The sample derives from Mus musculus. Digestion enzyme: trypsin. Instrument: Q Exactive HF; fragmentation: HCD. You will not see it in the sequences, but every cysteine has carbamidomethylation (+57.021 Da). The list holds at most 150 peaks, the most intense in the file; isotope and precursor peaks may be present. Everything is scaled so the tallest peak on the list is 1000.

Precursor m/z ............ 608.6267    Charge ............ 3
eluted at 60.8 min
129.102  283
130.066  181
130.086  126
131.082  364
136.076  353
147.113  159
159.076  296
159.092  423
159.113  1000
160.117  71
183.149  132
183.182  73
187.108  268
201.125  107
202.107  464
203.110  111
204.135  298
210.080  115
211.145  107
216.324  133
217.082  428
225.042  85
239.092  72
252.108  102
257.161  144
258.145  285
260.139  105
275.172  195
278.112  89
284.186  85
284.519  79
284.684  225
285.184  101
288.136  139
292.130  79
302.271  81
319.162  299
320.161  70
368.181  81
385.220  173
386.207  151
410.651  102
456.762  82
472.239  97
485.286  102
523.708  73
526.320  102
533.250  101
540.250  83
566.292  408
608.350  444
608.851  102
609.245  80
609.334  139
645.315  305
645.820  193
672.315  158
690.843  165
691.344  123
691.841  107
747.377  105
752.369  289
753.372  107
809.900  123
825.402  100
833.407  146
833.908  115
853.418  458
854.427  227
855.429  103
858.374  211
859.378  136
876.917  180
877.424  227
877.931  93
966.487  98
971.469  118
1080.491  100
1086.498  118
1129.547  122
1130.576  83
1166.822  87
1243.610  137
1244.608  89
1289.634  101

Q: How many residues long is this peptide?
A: Residues: 15.

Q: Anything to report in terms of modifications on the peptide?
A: Yes, deamidation on N4.

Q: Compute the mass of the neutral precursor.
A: 1822.858 Da, i.e. (m/z − 1.00728) × 3.

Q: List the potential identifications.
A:
#1 ASGN(deam)IHNYLTWYQQK [very likely, 95%]

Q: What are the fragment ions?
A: 147.11 -> y1, 275.17 -> y2, 566.29 -> y4, 752.37 -> y5, 853.42 -> y6, 966.49 -> y7, 1129.55 -> y8, 1243.61 -> y9, 690.84 -> y10^2+, 747.38 -> y11^2+, 833.41 -> y13^2+, 876.92 -> y14^2+, 159.08 -> b2, 858.37 -> b8, 971.47 -> b9, 129.10 -> y1-H2O, 130.09 -> y1-NH3, 257.16 -> y2-H2O, 258.15 -> y2-NH3, 385.22 -> y3-H2O, 386.21 -> y3-NH3, 368.18 -> y5-NH3^2+, 131.08 -> a2, 136.08 -> imm(Y), 159.09 -> imm(W), 691.34 -> y10^2+ iso1, 691.84 -> y10^2+ iso2, 753.37 -> y5 iso1, 833.91 -> y13^2+ iso1, 854.43 -> y6 iso1, 855.43 -> y6 iso2, 859.38 -> b8 iso1, 877.42 -> y14^2+ iso1, 877.93 -> y14^2+ iso2, 1244.61 -> y9 iso1

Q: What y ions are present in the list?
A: y1, y2, y4, y5, y6, y7, y8, y9, y10, y11, y13 and y14.

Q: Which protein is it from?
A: LC protein (LC, A0A0C6EL31), residues 45 to 59.

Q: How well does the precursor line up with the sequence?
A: With a calculated m/z of 608.6286, the error comes to -3.1 ppm.

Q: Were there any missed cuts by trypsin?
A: Count: 0.